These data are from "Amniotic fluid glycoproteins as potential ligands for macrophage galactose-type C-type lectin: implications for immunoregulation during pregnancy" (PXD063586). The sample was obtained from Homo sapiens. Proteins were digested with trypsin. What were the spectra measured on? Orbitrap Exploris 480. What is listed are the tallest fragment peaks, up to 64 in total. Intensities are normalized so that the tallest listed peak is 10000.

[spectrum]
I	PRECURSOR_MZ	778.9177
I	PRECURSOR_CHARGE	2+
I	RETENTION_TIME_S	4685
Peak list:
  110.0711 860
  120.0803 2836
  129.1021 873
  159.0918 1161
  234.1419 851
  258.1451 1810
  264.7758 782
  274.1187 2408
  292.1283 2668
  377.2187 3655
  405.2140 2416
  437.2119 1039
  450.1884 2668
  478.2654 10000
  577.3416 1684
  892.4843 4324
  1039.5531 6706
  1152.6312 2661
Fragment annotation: 234.14 [y2 +SK], 478.27 [y4 +PF], 577.34 [y5 +V], 892.48 [y8 +SVE], 1039.55 [y9 +F], 1152.63 [y10 +I], 292.13 [b3 +FSG], 405.21 [b4 +L], 129.10 [y1-H2O], 274.12 [b3-H2O], 377.22 [a4], 258.15 [internal SGL], 120.08 [immonium F]
ID: FSGLIFSVEVPFSK
Estimated probability: 99%
Other contenders: none close
Elemental formula: C76H113N15O20; Share of listed intensity explained: 87%; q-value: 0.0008; Residues whose order the peaks leave open: F1-G3, S7-E9, P11-F12, S13-K14